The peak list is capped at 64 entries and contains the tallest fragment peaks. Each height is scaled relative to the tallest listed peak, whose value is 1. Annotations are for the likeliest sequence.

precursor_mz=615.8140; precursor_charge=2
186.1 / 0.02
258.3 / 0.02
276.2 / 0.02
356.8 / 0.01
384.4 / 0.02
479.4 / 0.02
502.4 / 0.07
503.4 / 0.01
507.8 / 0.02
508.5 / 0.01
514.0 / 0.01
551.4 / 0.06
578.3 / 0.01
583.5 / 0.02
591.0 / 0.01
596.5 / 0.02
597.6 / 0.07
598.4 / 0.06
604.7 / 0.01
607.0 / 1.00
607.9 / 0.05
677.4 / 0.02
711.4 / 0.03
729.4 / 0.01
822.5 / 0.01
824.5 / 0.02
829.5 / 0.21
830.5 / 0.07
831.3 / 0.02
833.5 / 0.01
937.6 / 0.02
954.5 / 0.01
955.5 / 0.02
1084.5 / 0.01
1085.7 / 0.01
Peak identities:
* 607.0 = prec-H2O^2
* 829.5 = y7
* 830.5 = y7 isotope
* 502.4 = y4
* 551.4 = y10^2
* 711.4 = b7-H2O
* 955.5 = b9
* 276.2 = y2
* 824.5 = b8-H2O
* 384.4 = b4-H2O
* 503.4 = y4 isotope
Leading candidate: ESGKPDDIIEK
Probability correct: 99%
Not ruled out: none found
Monoisotopic mass: 1229.6139 Da; Neutral mass: 1229.613 Da; Order taken from the database: S2-K4, P5-D7, E10-K11

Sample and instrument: The study's record names Bathymodiolus thermophilus and Bathymodiolus azoricus. Conditions of this sample: material: gill tissue. Digestion enzyme: trypsin. Fragment m/z values are accurate only to about 0.5.